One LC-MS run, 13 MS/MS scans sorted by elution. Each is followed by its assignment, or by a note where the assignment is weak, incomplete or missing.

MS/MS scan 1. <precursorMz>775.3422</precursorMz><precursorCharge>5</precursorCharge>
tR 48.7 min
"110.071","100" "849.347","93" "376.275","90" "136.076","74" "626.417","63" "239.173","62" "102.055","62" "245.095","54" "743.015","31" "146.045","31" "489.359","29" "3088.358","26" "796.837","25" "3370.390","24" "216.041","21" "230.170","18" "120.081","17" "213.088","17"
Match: (tmt)-EMEDDPAGHHNEYEGIPM(ox)AEEY(ph)DYVHLK(tmt) (0.20); or (tmt)-EMEDDPAGHHNEYEGIPM(ox)AEEYDY(ph)VHLK(tmt) (0.20); or (tmt)-EMEDDPAGHHNEY(ph)EGIPM(ox)AEEYDYVHLK(tmt) (0.15)
Annotation under the best match: y1+ 376.275; y2+ 489.359; y3+ 626.417; b5+ 849.347; internal DP 213.088; internal PM(ox) 245.095; E immonium 102.055; H immonium 110.071; Y immonium 136.076; Y(ph) immonium 216.041; intact tag 230.170

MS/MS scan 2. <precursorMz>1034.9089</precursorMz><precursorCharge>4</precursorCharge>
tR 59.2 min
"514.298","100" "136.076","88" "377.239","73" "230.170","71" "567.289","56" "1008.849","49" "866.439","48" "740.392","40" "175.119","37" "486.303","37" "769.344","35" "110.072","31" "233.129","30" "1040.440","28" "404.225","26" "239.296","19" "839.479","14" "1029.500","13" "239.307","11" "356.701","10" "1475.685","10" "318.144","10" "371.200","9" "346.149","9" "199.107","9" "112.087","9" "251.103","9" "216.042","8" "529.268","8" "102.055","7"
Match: (tmt)-FHPEPYGLEDDQRSM(ox)GY(ph)DDLDY(ph)GMMSDYGTAR (0.25); or (tmt)-FHPEPYGLEDDQRS(ph)M(ox)GYDDLDY(ph)GMMSDYGTAR (0.20); or (tmt)-FHPEPY(ph)GLEDDQRSM(ox)GYDDLDY(ph)GMMSDYGTAR (0.10); or (tmt)-FHPEPYGLEDDQRS(ph)MGY(ph)DDLDYGM(ox)MSDYGTAR (0.10)
Annotation under the best match: y1+ 175.119; y4+ 404.225; y5+ 567.289; y7+ 769.344; b1+ 377.239; b2+ 514.298; b4+ 740.392; b7++ 529.268; a2+ 486.303; internal PYG 318.144; E immonium 102.055; H immonium 110.072; R-NH3 immonium 112.087; Y immonium 136.076; Y(ph) immonium 216.042; intact tag 230.170

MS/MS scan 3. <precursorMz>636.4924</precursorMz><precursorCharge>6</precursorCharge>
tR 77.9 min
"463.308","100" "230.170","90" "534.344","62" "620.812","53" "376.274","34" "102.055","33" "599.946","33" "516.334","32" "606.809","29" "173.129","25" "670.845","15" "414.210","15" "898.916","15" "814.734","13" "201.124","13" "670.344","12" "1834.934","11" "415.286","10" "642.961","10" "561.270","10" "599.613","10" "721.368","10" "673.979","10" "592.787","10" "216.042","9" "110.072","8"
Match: (tmt)-SK(tmt)GHY(ph)EVTGS(ph)DDETGK(tmt)LQGSGVSLASK(tmt) (0.25); or (tmt)-SK(tmt)GHY(ph)EVT(ph)GSDDETGK(tmt)LQGSGVSLASK(tmt) (0.15); or (tmt)-S(ph)K(tmt)GHYEVTGS(ph)DDETGK(tmt)LQGSGVSLASK(tmt) (0.05)
Annotation under the best match: y1+ 376.274; y2+ 463.308; y3+ 534.344; b6++ 620.812; b6+++ 414.210; b7++ 670.344; y3-H2O+ 516.334; b12-H3PO4++ 898.916; internal VT-CO 173.129; internal VT 201.124; internal K(tmt)G 415.286; E immonium 102.055; H immonium 110.072; Y(ph) immonium 216.042; intact tag 230.170; b7++ 13C 670.845

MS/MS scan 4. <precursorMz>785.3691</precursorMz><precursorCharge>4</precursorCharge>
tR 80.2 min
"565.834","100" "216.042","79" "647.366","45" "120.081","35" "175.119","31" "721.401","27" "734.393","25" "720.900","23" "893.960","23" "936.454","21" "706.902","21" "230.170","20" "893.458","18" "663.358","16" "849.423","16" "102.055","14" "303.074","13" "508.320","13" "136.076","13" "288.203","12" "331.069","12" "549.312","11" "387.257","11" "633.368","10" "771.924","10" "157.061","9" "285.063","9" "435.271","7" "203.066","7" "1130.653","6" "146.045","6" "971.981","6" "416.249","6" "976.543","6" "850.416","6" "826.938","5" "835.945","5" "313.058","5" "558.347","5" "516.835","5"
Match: (tmt)-WK(tmt)LEDYFETDSSY(ph)SDANNFIR (0.45); or (tmt)-WK(tmt)LEDYFETDSS(ph)YSDANNFIR (0.25); or (tmt)-WK(tmt)LEDYFETDS(ph)SYSDANNFIR (0.20)
Annotation under the best match: y1+ 175.119; y2+ 288.203; y3+ 435.271; y4+ 549.312; y5+ 663.358; y6+ 734.393; y7+ 849.423; y8+ 936.454; b1+ 416.249; b2++ 387.257; b4++ 508.320; b5+ 1130.653; b5++ 565.834; b6++ 647.366; b7++ 720.900; b9++ 835.945; b10++ 893.458; b9-H2O++ 826.938; b12-NH3++ 971.981; internal DS 203.066; internal SY(ph)-CO 303.074; internal SY(ph)-H2O 313.058; internal SY(ph) 331.069; E immonium 102.055; F immonium 120.081; Y immonium 136.076; Y(ph) immonium 216.042; intact tag 230.170; b7++ 13C 721.401; b10++ 13C 893.960

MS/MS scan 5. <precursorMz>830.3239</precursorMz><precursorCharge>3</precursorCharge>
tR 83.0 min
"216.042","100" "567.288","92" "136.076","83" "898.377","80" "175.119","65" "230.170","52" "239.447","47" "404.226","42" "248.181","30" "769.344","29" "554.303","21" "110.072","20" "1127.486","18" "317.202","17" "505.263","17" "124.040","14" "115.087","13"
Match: (tmt)-SMGYDDLDY(ph)GM(ox)M(ox)SDYGTAR (0.85)
Backbone bonds with an ion: 7 of 18
Annotation: y1+ 175.119; y4+ 404.226; y5+ 567.288; y7+ 769.344; b1+ 317.202; b3+ 505.263; b6+ 898.377; Y immonium 136.076; Y(ph) immonium 216.042; intact tag 230.170

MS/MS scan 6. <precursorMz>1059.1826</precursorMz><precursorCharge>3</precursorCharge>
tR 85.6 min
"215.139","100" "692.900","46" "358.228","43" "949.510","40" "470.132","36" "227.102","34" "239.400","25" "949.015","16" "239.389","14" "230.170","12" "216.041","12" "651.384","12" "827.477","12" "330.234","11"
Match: (tmt)-GAPPSTFK(tmt)GT(ph)PTAENPEY(ph)LGLDVPV (0.80)
Annotation: y2+ 215.139; b2+ 358.228; b9++ 651.384; b10-H3PO4++ 692.900; b13-H3PO4++ 827.477; b15-H3PO4++ 949.015; a2+ 330.234; internal PE 227.102; internal PEY(ph) 470.132; Y(ph) immonium 216.041; intact tag 230.170

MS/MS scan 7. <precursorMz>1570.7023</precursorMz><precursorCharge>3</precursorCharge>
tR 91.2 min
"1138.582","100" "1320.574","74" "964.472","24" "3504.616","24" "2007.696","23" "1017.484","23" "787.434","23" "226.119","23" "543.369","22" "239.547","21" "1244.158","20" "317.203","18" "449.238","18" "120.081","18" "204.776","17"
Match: (tmt)-SLLEDDDMGDLVDAEEY(ph)LVPQQGFFC(cam)PDPAPGAGGM(ox)VHHR (0.55)
Annotation: y3+ 449.238; b1+ 317.203; b3+ 543.369; b5+ 787.434; b7+ 1017.484; b10+ 1320.574; y12-CH4SO+ 1138.582; internal PQ 226.119; F immonium 120.081

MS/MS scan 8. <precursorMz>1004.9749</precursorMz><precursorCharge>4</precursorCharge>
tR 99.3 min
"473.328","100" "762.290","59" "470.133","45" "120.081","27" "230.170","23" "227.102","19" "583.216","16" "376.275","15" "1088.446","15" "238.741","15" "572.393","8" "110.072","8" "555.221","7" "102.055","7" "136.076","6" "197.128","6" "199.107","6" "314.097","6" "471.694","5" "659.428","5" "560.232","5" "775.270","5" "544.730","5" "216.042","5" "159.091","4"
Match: (tmt)-Y(ph)SSDPTGALTEDSIDDTFLPVPEY(ph)INQSVPK(tmt) (0.40); or (tmt)-Y(ph)SSDPTGALT(ph)EDSIDDTFLPVPEYINQSVPK(tmt) (0.05)
Annotation under the best match: y1+ 376.275; y2+ 473.328; y3+ 572.393; y4+ 659.428; b2+ 560.232; b4+ 762.290; b8+ 1088.446; internal PV 197.128; internal PT 199.107; internal PE 227.102; internal PEY(ph) 470.133; internal PEY(ph)I 583.216; E immonium 102.055; F immonium 120.081; Y immonium 136.076; Y(ph) immonium 216.042; intact tag 230.170

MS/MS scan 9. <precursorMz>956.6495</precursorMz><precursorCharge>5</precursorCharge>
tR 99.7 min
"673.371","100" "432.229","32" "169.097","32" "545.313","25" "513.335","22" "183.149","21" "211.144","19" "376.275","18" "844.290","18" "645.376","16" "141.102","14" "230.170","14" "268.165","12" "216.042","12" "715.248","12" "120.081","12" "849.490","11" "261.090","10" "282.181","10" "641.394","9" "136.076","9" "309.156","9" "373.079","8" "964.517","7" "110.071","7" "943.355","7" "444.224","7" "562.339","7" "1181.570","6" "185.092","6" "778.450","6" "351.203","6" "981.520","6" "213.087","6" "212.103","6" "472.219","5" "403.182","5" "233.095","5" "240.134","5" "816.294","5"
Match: (tmt)-SDLQPPNYY(ph)EVMEFDPLAPAVTTEAIY(ph)EEIDAHQHK(tmt) (0.25); or (tmt)-SDLQPPNY(ph)YEVMEFDPLAPAVTTEAIY(ph)EEIDAHQHK(tmt) (0.20); or (tmt)-SDLQPPNY(ph)Y(ph)EVMEFDPLAPAVTTEAIYEEIDAHQHK(tmt) (0.15); or (tmt)-SDLQPPNYYEVMEFDPLAPAVT(ph)TEAIY(ph)EEIDAHQHK(tmt) (0.05)
Annotation under the best match: y1+ 376.275; y2+ 513.335; y3+ 641.394; y4+ 778.450; y5+ 849.490; y6+ 964.517; b2+ 432.229; b3+ 545.313; b4+ 673.371; b7+ 981.520; a4+ 645.376; internal AP-CO 141.102; internal AP 169.097; internal PL-CO 183.149; internal DP-CO 185.092; internal PL 211.144; internal PN 212.103; internal DP 213.087; internal ME-CO 233.095; internal APA 240.134; internal ME 261.090; internal PAV 268.165; internal PLA 282.181; internal PPN 309.156; internal Y(ph)E 373.079; internal HQH 403.182; internal PPNY 472.219; internal PPNYY(ph) 715.248; internal PPNYY(ph)E 844.290; H immonium 110.071; F immonium 120.081; Y immonium 136.076; Y(ph) immonium 216.042; intact tag 230.170

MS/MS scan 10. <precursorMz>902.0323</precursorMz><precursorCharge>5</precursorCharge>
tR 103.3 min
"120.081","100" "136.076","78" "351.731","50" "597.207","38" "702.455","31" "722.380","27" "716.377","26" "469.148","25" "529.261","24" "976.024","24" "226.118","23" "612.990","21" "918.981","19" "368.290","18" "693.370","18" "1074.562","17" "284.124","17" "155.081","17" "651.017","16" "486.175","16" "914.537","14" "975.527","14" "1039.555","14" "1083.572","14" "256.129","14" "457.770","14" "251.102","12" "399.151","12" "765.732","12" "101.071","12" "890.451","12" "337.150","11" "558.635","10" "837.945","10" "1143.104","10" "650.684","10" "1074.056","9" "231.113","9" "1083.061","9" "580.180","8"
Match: (tmt)-K(tmt)DPDERPTFEYIQSFLEDYFTATEPQY(ph)QPGENL (0.45); or (tmt)-K(tmt)DPDERPTFEYIQSFLEDY(ph)FTATEPQYQPGENL (0.35)
Annotation under the best match: y5+ 529.261; b2+ 702.455; b2++ 351.731; b4+ 914.537; b4++ 457.770; b10+++ 558.635; b11++ 918.981; b11+++ 612.990; b12++ 975.527; b12+++ 650.684; b13++ 1039.555; b13+++ 693.370; b14++ 1083.061; b14+++ 722.380; b18+++ 890.451; b14-H2O++ 1074.056; b14-NH3++ 1074.562; internal PG 155.081; internal PQ 226.118; internal PGE 284.124; internal PQY(ph) 469.148; internal PQY(ph)Q 597.207; Q immonium 101.071; F immonium 120.081; Y immonium 136.076; b12+++ 13C 651.017; b12++ 13C 976.024

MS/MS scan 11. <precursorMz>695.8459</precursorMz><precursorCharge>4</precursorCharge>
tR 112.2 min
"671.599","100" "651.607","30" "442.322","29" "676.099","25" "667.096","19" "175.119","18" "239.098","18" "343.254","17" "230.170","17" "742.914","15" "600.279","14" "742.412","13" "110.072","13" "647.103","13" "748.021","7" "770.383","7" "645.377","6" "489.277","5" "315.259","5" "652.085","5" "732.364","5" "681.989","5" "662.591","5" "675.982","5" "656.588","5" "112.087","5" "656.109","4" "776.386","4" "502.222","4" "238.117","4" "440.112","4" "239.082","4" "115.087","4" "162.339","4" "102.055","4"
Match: (tmt)-LVPTGPTHREPS(ph)PVRY(ph)DNLSR (0.75); or (tmt)-LVPT(ph)GPTHREPSPVRY(ph)DNLSR (0.10); or (tmt)-LVPTGPT(ph)HREPSPVRY(ph)DNLSR (0.05)
Annotation under the best match: y1+ 175.119; y4+ 489.277; y7++ 502.222; y9++ 600.279; b1+ 343.254; b2+ 442.322; b12-H3PO4++ 742.412; a1+ 315.259; E immonium 102.055; H immonium 110.072; R-NH3 immonium 112.087; intact tag 230.170; b12-H3PO4++ 13C 742.914

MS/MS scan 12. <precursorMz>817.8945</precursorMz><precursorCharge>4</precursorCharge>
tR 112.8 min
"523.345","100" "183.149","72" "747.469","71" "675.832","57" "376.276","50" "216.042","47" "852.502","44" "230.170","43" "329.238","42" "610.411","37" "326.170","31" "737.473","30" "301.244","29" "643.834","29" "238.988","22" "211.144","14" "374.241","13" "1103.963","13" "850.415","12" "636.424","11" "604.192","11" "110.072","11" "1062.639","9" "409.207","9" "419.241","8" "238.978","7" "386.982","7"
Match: (tmt)-VPLAHPEDM(ox)DPSDNY(ph)AEPIDTIFK(tmt) (0.85); or (tmt)-VPLAHPEDM(ox)DPS(ph)DNYAEPIDTIFK(tmt) (0.05)
Backbone bonds with an ion: 10 of 23
Annotation under the best match: y1+ 376.276; y2+ 523.345; y3+ 636.424; y4+ 737.473; y5+ 852.502; y7+ 1062.639; b1+ 329.238; b4+ 610.411; b5+ 747.469; b5++ 374.241; b10++ 675.832; b17++ 1103.963; a1+ 301.244; internal PL-CO 183.149; internal PL 211.144; internal PID 326.170; internal PLAH 419.241; internal PEDM(ox)D 604.192; H immonium 110.072; Y(ph) immonium 216.042; intact tag 230.170

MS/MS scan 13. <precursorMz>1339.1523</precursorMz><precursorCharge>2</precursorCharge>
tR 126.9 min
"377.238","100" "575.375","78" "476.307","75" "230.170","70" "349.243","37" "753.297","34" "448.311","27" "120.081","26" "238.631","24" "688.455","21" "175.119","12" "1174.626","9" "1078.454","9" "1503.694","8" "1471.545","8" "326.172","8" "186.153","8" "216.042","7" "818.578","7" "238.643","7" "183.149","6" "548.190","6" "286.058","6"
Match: (tmt)-FVVIQNEDLGPASPLDSTFY(ph)R (0.85)
Backbone bonds with an ion: 8 of 20
Annotation: y1+ 175.119; y5+ 753.297; y8+ 1078.454; y13+ 1503.694; b1+ 377.238; b2+ 476.307; b3+ 575.375; b4+ 688.455; b8+ 1174.626; y3-NH3+ 548.190; a1+ 349.243; a2+ 448.311; internal PLD 326.172; F immonium 120.081; Y(ph) immonium 216.042; intact tag 230.170

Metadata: The sample was prepared from Homo sapiens. Tryptic digestion, phosphotyrosine immunoprecipitation followed by IMAC enrichment; label-free LC-MS/MS on a Q Exactive. Sample conditions: material: epithelial cells; health: HER2-positive breast cancer; extract: phosphotyrosine immunoprecipitation and IMAC phosphopeptide enrichment. The proteins were cleaved with trypsin. For these measurements the instrument was Q Exactive and fragmentation was done by HCD.